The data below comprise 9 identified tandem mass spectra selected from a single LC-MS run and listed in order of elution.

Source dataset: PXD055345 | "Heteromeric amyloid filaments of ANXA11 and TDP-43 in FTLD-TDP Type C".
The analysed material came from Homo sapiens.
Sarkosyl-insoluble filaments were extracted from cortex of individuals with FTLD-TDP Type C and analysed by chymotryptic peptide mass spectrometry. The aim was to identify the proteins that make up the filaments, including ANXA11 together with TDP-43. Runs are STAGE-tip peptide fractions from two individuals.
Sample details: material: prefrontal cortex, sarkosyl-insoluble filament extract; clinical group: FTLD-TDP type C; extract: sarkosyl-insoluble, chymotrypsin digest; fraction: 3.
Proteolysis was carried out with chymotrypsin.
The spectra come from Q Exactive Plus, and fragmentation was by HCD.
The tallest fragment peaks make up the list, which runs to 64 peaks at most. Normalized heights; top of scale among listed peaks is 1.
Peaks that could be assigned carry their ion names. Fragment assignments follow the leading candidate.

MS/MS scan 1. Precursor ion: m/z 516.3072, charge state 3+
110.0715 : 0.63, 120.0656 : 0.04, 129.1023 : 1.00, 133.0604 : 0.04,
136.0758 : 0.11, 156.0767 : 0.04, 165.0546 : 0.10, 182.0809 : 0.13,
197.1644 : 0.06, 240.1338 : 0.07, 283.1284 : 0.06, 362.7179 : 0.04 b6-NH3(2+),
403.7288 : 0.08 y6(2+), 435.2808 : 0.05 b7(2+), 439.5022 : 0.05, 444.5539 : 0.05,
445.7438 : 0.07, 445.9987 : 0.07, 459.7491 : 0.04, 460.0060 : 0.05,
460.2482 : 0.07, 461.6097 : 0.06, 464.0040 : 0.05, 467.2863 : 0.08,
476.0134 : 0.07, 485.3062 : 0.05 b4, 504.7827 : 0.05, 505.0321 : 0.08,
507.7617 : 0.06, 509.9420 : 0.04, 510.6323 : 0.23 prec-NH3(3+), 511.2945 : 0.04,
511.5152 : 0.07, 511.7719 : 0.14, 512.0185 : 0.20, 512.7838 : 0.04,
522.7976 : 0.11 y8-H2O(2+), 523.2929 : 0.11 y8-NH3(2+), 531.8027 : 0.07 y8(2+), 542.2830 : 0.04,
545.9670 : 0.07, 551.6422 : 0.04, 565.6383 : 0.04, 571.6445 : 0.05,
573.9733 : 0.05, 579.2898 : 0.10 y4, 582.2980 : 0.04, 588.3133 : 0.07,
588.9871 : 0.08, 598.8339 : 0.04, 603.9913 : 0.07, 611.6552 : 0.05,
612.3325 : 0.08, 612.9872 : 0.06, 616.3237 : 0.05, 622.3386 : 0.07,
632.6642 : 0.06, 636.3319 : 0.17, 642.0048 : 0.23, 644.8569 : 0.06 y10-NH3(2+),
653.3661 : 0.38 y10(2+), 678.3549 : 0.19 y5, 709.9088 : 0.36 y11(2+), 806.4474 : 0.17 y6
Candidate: KIKDQKKVERQF
Assignment confidence: confident, 99%
Other possibilities: -
Formula: C69H119N21O19 | Source protein: TBC1 domain family member 9B (TBC1D9B, Q66K14) | Organism: Homo sapiens | Measured neutral mass: 1545.900 Da

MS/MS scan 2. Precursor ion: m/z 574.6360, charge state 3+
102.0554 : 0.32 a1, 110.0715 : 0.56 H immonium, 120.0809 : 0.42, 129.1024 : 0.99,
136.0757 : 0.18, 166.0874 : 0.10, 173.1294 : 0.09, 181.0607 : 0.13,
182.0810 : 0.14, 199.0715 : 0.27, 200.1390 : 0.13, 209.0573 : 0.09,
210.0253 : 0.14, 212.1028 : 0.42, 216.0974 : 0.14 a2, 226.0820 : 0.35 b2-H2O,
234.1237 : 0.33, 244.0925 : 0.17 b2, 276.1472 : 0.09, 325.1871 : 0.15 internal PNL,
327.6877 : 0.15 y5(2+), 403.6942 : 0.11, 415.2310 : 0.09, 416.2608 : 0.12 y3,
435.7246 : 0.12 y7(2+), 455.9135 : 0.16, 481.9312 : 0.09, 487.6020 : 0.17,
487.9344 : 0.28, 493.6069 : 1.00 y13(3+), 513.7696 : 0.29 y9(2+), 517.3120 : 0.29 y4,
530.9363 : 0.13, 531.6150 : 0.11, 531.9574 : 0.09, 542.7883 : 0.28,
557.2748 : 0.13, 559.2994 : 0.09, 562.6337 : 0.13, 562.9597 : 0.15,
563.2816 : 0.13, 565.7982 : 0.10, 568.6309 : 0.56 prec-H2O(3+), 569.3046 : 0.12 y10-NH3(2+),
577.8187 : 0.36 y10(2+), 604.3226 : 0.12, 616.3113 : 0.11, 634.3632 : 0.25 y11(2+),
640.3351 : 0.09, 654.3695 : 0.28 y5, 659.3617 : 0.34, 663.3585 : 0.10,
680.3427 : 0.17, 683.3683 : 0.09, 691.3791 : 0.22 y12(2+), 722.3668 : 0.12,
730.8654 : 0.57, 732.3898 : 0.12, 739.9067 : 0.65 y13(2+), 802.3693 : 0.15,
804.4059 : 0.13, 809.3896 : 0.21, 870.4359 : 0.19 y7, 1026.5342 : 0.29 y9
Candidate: ENPNLKGVTDHTQRL
Assignment confidence: confident, 99%
Other possibilities: -
Formula: C72H120N24O25 | Source protein: Cytoplasmic dynein 1 heavy chain 1 (DYNC1H1, Q14204) | Organism: Homo sapiens | Measured neutral mass: 1720.886 Da

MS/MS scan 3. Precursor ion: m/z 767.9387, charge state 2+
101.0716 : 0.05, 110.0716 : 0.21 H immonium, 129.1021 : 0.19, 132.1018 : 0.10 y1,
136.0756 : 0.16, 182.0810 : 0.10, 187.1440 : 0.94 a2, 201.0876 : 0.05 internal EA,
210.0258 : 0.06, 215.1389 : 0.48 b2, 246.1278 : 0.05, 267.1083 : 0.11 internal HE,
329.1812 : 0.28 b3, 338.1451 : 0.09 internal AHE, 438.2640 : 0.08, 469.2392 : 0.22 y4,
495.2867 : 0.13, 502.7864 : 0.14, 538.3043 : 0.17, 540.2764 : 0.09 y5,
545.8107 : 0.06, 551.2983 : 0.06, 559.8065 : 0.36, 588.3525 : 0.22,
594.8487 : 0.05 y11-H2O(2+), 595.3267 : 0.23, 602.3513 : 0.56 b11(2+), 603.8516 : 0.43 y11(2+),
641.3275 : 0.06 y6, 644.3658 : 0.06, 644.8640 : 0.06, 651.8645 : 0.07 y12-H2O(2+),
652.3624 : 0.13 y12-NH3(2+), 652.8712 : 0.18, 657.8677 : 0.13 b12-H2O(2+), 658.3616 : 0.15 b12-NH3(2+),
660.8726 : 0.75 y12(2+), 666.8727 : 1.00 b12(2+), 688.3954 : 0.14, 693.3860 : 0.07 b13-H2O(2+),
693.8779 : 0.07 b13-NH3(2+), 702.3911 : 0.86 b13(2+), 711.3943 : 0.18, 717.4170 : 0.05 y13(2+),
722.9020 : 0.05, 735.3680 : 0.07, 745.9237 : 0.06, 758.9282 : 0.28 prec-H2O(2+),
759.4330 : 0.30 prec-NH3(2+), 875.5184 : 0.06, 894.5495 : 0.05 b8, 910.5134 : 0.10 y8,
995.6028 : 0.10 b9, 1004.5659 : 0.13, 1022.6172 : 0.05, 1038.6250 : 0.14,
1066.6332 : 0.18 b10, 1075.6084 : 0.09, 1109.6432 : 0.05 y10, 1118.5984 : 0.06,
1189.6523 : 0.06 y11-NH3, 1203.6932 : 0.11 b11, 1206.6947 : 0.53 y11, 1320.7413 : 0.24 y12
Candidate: TINPAKRITAHEAL
Assignment confidence: confident, 99%
Other possibilities: -
Formula: C67H115N21O20 | Source protein: Calcium/calmodulin-dependent protein kinase type II subunit beta (CAMK2B, Q13554) | Organism: Homo sapiens | Measured neutral mass: 1533.863 Da

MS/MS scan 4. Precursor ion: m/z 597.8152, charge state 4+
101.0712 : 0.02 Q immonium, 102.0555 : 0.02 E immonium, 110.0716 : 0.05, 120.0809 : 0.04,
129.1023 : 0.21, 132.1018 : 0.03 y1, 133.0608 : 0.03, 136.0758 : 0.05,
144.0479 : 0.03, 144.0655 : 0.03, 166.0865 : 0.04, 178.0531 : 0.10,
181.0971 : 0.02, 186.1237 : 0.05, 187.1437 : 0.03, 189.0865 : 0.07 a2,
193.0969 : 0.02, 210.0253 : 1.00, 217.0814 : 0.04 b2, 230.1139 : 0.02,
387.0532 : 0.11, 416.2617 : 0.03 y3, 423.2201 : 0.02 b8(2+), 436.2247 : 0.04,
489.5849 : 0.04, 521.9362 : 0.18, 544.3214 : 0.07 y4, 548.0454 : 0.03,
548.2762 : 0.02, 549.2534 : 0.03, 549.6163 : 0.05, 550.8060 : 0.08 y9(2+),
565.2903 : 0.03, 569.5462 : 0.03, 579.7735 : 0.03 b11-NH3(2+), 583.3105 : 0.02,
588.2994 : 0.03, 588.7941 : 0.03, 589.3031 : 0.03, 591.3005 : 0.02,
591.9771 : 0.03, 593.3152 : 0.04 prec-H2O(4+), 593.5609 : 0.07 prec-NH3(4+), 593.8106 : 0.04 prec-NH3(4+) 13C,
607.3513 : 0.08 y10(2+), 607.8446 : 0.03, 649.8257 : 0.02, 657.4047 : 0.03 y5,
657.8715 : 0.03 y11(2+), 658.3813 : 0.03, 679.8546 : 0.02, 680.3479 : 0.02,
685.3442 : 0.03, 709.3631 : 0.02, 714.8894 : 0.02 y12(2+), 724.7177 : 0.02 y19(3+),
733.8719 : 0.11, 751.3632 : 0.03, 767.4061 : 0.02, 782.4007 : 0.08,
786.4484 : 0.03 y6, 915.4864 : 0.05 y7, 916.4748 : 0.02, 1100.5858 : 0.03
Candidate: DTGKKLSDDNTIGKEEIQQRL
Assignment confidence: confident, 99%
Other possibilities: -
Formula: C99H170N30O38 | Source protein: Spectrin alpha chain, non-erythrocytic 1 (SPTAN1, Q13813) | Organism: Homo sapiens | Measured neutral mass: 2387.232 Da

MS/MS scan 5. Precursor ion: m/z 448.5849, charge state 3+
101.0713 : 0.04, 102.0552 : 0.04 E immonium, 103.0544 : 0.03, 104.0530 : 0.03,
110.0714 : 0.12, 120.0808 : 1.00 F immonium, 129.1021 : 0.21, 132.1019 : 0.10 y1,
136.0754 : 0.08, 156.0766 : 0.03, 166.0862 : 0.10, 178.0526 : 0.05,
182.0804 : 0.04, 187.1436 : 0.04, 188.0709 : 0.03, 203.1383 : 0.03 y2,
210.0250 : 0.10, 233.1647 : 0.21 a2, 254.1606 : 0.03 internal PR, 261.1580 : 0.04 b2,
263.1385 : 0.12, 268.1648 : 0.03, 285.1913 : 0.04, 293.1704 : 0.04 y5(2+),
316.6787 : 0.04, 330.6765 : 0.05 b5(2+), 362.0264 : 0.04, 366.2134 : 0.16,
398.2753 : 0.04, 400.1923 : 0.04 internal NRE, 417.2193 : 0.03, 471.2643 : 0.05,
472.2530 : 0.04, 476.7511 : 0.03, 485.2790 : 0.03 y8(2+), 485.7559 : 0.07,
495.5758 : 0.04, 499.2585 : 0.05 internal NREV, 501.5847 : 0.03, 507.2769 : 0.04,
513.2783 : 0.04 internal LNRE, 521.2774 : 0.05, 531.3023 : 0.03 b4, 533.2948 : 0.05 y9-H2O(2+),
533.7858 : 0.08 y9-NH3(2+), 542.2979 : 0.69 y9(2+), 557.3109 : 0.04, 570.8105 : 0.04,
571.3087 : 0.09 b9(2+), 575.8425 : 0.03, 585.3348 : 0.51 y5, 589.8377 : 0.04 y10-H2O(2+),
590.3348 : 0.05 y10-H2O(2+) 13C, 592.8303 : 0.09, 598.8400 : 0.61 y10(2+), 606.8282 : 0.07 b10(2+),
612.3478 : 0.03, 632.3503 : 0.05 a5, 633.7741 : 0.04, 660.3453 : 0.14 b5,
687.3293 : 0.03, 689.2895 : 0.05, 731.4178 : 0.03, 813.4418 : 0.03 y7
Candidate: FLNREVPREAL
Assignment confidence: confident, 99%
Other possibilities: -
Formula: C60H98N18O17 | Source protein: Pescadillo homolog (PES1, O00541) | Organism: Homo sapiens | Measured neutral mass: 1342.733 Da

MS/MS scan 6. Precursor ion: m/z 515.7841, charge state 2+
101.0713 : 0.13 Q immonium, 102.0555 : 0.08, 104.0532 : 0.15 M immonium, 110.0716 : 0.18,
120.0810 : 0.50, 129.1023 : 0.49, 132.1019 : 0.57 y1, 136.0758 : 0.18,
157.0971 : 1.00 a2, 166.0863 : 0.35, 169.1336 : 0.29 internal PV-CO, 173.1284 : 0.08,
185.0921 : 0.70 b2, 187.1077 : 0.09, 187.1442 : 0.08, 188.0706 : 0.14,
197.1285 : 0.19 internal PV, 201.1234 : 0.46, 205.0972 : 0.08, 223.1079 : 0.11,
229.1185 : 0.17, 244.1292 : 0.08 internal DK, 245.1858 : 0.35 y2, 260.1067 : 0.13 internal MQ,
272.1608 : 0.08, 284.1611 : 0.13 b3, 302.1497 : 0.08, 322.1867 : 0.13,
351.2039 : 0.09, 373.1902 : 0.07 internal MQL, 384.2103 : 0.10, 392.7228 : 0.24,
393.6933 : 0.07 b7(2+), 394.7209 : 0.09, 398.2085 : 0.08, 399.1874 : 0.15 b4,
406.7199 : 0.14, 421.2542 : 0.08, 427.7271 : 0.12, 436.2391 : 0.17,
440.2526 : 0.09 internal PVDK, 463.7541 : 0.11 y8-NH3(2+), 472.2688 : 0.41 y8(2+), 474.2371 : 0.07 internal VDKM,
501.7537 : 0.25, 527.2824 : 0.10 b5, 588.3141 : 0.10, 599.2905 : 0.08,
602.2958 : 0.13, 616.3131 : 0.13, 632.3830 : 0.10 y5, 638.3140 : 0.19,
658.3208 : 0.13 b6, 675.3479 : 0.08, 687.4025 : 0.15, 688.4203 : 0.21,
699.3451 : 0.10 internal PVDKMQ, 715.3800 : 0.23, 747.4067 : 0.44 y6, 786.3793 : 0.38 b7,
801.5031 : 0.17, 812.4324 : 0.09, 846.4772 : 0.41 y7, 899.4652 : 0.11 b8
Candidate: SPVDKMQLL
Assignment confidence: confident, 99%
Other possibilities: -
Formula: C45H79N11O14S | Source protein: Trifunctional enzyme subunit alpha, mitochondrial (HADHA, P40939) | Organism: Homo sapiens | Measured neutral mass: 1029.554 Da

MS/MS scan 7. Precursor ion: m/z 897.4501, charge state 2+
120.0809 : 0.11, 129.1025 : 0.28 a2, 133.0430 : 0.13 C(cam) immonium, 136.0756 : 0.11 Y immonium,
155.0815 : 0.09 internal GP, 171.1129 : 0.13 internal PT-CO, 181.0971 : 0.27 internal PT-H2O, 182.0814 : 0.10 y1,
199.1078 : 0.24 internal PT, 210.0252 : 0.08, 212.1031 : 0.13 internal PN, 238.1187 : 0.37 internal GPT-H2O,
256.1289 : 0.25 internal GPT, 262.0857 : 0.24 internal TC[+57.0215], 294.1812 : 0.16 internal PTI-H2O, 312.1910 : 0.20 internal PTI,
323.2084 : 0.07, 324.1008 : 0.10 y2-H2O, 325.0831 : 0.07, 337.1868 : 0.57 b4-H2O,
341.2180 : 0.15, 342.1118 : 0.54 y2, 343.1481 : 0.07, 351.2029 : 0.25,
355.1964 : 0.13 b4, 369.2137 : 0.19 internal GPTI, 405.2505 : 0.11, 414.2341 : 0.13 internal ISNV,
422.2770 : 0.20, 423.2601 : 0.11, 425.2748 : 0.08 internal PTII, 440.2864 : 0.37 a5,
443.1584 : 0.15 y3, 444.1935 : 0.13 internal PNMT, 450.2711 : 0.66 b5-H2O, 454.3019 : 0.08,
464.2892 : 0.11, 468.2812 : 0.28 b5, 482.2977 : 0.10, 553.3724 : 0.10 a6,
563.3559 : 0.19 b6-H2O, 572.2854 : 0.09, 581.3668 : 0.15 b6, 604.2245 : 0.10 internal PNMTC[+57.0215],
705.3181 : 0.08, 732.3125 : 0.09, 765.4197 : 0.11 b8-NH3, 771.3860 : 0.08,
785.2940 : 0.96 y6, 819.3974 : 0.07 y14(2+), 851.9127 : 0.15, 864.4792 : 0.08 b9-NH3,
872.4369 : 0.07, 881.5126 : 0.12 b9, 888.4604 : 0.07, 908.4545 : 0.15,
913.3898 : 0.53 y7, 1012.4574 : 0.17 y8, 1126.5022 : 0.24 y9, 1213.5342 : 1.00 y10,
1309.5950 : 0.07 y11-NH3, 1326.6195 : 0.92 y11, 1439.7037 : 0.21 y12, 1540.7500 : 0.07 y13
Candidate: VGPTIISNVKPNMTC[+57.0215]Y
Assignment confidence: confident, 99%
Other possibilities: -
Formula: C78H128N20O24S2 | Source protein: Methylmalonate-semialdehyde/malonate-semialdehyde dehydrogenase [acylating], mitochondrial (ALDH6A1, Q02252) | Organism: Homo sapiens | Measured neutral mass: 1792.886 Da

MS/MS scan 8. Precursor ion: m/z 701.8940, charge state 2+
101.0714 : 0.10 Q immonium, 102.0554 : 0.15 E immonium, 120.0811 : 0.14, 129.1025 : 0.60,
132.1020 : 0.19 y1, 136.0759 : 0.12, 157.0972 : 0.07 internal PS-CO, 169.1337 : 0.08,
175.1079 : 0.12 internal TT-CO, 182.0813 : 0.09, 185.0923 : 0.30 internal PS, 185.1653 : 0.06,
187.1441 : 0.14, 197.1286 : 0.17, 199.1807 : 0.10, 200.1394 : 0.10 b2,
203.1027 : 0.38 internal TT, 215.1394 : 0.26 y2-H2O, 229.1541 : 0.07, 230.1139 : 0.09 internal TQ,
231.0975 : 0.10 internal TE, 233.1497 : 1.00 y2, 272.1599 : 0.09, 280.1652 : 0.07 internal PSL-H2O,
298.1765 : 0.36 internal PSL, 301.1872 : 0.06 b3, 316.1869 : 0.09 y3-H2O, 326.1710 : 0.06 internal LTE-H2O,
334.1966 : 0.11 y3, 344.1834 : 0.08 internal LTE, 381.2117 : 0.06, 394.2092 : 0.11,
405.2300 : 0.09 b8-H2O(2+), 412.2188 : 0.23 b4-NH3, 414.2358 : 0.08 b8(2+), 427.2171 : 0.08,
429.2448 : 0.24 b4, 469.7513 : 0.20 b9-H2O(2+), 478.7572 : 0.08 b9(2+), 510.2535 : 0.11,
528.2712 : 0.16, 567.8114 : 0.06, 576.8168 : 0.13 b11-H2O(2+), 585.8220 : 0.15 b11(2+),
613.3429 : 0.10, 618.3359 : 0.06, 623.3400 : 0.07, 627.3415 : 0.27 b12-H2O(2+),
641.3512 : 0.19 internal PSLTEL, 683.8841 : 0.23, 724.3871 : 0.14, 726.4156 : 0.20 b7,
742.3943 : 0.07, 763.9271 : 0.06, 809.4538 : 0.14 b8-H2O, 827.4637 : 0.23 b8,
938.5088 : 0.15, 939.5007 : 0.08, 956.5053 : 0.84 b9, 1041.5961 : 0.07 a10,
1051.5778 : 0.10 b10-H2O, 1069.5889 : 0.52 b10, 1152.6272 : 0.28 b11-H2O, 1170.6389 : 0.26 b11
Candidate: KATQPSLTELTTL
Assignment confidence: confident, 99%
Other possibilities: -
Formula: C61H107N15O22 | Source protein: Disks large-associated protein 1 (DLGAP1, O14490) | Organism: Homo sapiens | Measured neutral mass: 1401.773 Da

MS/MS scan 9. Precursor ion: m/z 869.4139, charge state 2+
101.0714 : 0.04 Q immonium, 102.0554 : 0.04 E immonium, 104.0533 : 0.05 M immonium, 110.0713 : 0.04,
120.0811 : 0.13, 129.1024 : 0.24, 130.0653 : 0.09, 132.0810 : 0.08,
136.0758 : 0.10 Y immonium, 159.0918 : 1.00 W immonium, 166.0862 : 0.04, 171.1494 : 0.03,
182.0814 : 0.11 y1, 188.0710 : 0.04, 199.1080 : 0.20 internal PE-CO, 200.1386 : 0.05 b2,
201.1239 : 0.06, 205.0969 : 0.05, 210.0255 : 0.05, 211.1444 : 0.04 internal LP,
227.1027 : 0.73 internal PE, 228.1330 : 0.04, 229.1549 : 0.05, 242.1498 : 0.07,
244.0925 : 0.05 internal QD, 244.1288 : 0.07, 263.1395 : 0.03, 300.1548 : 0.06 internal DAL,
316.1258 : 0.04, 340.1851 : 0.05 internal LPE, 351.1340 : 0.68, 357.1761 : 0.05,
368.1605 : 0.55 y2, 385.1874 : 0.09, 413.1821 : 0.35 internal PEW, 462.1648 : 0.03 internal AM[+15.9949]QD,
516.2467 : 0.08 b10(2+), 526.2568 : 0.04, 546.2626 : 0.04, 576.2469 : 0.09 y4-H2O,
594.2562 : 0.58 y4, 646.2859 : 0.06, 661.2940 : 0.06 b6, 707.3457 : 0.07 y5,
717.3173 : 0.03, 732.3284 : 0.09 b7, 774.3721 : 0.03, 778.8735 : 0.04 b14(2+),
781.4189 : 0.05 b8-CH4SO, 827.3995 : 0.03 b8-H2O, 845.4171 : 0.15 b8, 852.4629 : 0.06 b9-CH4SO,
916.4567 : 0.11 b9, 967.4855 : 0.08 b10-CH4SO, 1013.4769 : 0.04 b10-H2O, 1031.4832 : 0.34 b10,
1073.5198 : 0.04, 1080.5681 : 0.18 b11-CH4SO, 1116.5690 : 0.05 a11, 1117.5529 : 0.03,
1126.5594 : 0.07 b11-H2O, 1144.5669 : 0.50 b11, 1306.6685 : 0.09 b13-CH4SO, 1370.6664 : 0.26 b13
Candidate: AKAM[+15.9949]QDALADLPEWY
Assignment confidence: confident, 99%
Other possibilities: -
Formula: C78H116N18O25S | Source protein: Leucine--tRNA ligase, mitochondrial (LARS2, Q15031) | Organism: Homo sapiens | Measured neutral mass: 1736.813 Da